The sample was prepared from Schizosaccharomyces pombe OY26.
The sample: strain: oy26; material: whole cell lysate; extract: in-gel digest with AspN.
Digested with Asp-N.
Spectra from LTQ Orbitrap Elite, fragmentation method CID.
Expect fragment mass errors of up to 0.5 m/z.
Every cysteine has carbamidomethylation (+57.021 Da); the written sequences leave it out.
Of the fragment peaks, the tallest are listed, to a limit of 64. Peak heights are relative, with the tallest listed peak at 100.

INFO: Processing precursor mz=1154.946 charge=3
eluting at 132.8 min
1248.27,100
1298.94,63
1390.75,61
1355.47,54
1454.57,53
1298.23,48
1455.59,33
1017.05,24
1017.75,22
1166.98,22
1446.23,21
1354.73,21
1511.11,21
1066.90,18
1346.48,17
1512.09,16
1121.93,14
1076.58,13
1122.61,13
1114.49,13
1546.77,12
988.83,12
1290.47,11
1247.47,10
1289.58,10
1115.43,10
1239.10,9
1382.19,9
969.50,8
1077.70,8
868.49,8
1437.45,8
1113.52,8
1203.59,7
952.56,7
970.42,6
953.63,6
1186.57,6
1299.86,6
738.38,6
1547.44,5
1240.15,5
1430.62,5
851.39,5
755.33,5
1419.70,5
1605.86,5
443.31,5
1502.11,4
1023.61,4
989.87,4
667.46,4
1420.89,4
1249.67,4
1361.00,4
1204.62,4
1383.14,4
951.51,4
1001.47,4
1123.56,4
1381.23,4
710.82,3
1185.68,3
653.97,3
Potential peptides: {"DANAAIQALTYAQVGASVISVLTEPKWFKGSLN": "firm, 99%"}
Modifications: none
Theoretical neutral mass: 3461.8195 Da
Bonds covered: 13 of 32
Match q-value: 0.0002
Source protein: Multifunctional tryptophan biosynthesis protein (trp1, Q92370)
Location: 326-358
Taxon: Schizosaccharomyces pombe
Order not fixed by the main ion series: D1-A4, Q7-A8, Y11-A12, A16-I19, S20-V21, L22-E24, P25-N33
Peaks accounted for: y26++ or b27-H2O++ 1390.75, y27++ 1454.57, y24++ 1298.23, y19++ 1017.05, y25++ 1354.73, y28++ 1511.11, y20++ 1066.90, y21-H2O++ or y21-NH3++ 1121.93, y9 1076.58, b11-H2O 1114.49, y29++ 1546.77, y18++ 988.83, y23++ 1247.47, b11-H2O iso1 1115.43, y23-H2O++ or y23-NH3++ 1239.10, b10 969.50, y9 iso1 1077.70, b9 868.49, b12 1203.59, b10-NH3 952.56, b10 iso1 970.42, b12-NH3 1186.57, b8-NH3 738.38, b14 1430.62, b8 755.33, y12 1419.70, y14 1605.86, b5 443.31, y12 iso1 1420.89, b12 iso1 1204.62, b10-H2O 951.51, y26-H2O++ 1381.23